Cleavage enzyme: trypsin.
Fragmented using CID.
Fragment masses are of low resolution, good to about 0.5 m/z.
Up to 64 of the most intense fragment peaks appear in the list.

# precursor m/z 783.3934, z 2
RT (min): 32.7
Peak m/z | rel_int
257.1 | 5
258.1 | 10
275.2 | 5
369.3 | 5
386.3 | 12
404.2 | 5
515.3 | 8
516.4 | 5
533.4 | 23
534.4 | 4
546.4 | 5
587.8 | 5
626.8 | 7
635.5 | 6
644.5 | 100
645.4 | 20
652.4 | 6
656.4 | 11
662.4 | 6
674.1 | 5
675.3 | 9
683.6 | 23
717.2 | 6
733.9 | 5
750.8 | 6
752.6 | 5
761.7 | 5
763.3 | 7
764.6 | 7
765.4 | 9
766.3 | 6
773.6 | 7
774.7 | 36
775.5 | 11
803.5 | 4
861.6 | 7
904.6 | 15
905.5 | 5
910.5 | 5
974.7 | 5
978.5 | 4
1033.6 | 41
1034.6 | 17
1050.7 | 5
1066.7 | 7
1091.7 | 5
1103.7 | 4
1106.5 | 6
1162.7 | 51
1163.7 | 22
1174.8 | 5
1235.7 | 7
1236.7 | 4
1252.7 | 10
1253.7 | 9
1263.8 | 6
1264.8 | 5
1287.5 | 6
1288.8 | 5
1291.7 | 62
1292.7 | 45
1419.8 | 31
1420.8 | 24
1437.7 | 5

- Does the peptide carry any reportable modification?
  No, there is none to report.

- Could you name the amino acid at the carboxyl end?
  Lysine (K)

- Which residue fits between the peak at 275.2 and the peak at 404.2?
  Gap 129.0: glutamate (E), residue mass 129.0.

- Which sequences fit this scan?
  SLIGERFTEEEQK - 99%

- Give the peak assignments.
  275.2 y2 | 404.2 y3 | 533.4 y4 | 662.4 y5 | 910.5 y7 | 1066.7 y8 | 1252.7 y10 | 683.6 y11++ | 656.4 b6 | 803.5 b7 | 904.6 b8 | 1033.6 b9 | 1162.7 b10 | 1291.7 b11 | 1419.8 b12 | 386.3 y3-H2O | 515.3 y4-H2O | 1235.7 y10-NH3 | 1263.8 a11 | 774.7 p-H2O++ | 534.4 y4 isotope | 905.5 b8 isotope | 1034.6 b9 isotope | 1163.7 b10 isotope | 1236.7 y10-NH3 isotope | 1253.7 y10 isotope | 1292.7 b11 isotope | 1420.8 b12 isotope

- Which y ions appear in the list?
  y2, y3, y4, y5, y7, y8, y10 and y11.

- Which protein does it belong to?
  Uncharacterized protein YkzF (ykzF, O31697), residues 4 to 16.

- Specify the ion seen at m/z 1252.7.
  The identity of the m/z 1252.7 peak is y10: the last 10 residues (GERFTEEEQK), charge 1+.